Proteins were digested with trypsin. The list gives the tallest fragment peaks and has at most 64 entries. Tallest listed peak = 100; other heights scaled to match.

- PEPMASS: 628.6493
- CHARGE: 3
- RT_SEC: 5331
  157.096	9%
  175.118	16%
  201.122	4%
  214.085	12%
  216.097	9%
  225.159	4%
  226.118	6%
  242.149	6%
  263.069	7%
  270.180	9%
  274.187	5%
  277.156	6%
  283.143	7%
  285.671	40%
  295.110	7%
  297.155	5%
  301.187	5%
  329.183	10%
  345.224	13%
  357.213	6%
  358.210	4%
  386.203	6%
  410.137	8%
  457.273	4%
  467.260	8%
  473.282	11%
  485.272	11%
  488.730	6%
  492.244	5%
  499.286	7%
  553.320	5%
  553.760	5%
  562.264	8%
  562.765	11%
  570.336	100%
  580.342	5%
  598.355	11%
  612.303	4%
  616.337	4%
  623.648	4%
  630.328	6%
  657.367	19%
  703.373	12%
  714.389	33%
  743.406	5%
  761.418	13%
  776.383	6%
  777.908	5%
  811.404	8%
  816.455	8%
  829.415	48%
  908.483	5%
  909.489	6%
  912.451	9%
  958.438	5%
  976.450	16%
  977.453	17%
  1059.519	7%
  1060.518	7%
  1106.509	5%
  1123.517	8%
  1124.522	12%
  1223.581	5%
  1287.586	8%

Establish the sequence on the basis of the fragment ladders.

With a charge of 3+, the precursor at m/z 628.6493 amounts to 1882.926 Da as a neutral molecule.

The y series is read from the C-terminus and starts from water plus a proton (19.018):
y1 175.118: +156.100 = R
y2 274.187: +99.069 = V
y3 345.224: +71.037 = A
y4 473.282: +128.058 = Q
y5 570.336: +97.054 = P
y6 657.367: +87.031 = S
y7 714.389: +57.022 = G
y8 829.415: +115.026 = D
y9 976.450: +147.035 = M(+15.99)
y10 1123.517: +147.067 = F
From the end of the y ladder to the whole peptide (MH+): 760.42 = an open gap

Beginning at a proton (1.007), read the b ions from the N-terminus:
b ion 157.096: +156.089 = perhaps R, or G + V (order unknown)
b ion 270.180: +113.084 = L/I
b ion 357.213: +87.033 = S
b ion 485.272: +128.059 = perhaps Q, or A + G (order unknown)
b ion 598.355: +113.083 = L/I
b ion 761.418: +163.063 = Y
b ion 908.483: +147.065 = F

The steps fix {156.089}LS{128.059}LYFM[Oxidation]DGSPQAVR, where a mass stands for residues that they leave open. L = Leu or Ile.

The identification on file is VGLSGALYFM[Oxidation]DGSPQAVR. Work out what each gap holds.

156.089 Da is VG, whose residues add up to 156.090.
128.059 Da is GA, whose residues add up to 128.059.
The peptide's calculated mass is 1882.925 Da.

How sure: 99%
Peak assignments: 157.096 is b2, 175.118 is y1, 201.122 is int LS, 216.097 is int SGA, 226.118 is int PQ, 242.149 is int GAL, 263.069 is int M[Oxidation]D, 270.180 is b3, 274.187 is y2, 277.156 is y5-17^2, 285.671 is y5^2, 295.110 is int FM[Oxidation], 297.155 is int PQA, 329.183 is y6^2, 345.224 is y3, 357.213 is b4, 410.137 is int FM[Oxidation]D, 457.273 is a6, 467.260 is b6-18, 473.282 is y4, 485.272 is b6, 488.730 is y9^2, 562.264 is y10^2, 562.765 is y10^2 isotope, 570.336 is y5, 580.342 is b7-18, 598.355 is b7, 657.367 is y6, 714.389 is y7, 743.406 is b8-18, 761.418 is b8, 811.404 is y8-18, 829.415 is y8, 908.483 is b9, 912.451 is y9-64, 958.438 is y9-18, 976.450 is y9, 977.453 is y9 isotope, 1059.519 is y10-64, 1060.518 is y10-64 isotope, 1123.517 is y10